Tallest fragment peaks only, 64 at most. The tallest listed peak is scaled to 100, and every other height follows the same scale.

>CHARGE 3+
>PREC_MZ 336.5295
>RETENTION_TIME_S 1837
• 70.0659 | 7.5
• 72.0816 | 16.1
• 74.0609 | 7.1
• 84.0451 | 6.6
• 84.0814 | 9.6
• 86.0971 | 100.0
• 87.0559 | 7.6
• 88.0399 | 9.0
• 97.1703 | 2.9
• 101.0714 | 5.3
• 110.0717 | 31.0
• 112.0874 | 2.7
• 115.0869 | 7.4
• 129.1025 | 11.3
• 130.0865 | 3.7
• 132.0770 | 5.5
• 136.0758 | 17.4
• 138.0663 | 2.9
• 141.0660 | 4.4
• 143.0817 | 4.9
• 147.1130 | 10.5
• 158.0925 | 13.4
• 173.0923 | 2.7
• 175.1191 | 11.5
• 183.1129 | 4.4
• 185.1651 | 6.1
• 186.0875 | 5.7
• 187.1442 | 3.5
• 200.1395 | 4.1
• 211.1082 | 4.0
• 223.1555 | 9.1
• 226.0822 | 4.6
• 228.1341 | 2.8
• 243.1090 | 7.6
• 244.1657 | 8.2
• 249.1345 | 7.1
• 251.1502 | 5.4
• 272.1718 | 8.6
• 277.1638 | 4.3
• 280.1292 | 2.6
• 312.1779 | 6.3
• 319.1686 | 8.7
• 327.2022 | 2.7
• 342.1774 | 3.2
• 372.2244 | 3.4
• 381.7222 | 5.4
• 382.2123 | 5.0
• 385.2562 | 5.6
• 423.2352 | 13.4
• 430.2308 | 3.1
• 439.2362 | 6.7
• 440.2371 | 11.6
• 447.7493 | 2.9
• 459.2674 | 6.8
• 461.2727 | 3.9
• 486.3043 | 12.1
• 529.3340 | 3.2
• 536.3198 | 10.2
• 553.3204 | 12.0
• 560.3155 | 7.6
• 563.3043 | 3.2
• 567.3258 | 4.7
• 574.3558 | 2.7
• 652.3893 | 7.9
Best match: LNQVIQHR
P(correct): 99%
Mods: none
Calculated mass: 1006.5672 Da
Mass error: -0.5 ppm
Matched intensity: 50%
Protein match: Mediator of RNA polymerase II transcription subunit 14 (MED14, Q9W0P8)
Residues: 181-188
Taxon: Drosophila melanogaster
Stretches of unproven order: none
Peaks accounted for: 72.0816 V immonium, 84.0451 Q-NH3 immonium, 86.0971 L/I immonium, 87.0559 N immonium, 101.0714 Q immonium, 110.0717 H immonium, 112.0874 R-NH3 immonium, 158.0925 y1-NH3, 175.1191 y1, 200.1395 a2, 211.1082 b2-NH3, 228.1341 b2, 243.1090 int(NQ), 277.1638 y4²⁺, 312.1779 y2, 342.1774 int(NQV), 382.2123 y6-NH3²⁺, 439.2362 y7-NH3²⁺, 440.2371 y3, 447.7493 y7²⁺, 553.3204 y4, 652.3893 y5

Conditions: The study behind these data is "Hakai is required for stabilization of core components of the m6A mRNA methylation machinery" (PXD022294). The biological source of the sample is Drosophila melanogaster. Recorded for this sample: strain: S2R+; material: cells; genotype: control knockdown (lacZ dsRNA). enzyme=trypsin. Fragmentation by HCD; spectra measured on Q Exactive Plus.